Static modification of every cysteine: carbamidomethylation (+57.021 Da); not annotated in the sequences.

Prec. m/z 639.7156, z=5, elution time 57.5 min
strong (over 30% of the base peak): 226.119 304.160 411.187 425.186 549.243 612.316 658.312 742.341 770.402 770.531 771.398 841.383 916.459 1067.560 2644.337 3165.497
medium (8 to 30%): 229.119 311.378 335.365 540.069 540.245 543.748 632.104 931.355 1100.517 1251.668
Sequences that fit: {"YGGRDYHLDEFEANKILHQHLGAPEER": "tentative, 60%", "something else": "tentative, 40%"}
Measured neutral mass: 3193.542 Da
Labelled peaks: 226.119 int(GAP) | 304.160 y2 | 425.186 b7^2 | 549.243 b5 | 658.312 y6 | 771.398 y7

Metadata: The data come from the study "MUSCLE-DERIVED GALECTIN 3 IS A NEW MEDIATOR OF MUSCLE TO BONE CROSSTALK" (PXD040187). The sample analysed here came from Mus musculus. Cleaved with trypsin. The measurements were made on Q Exactive.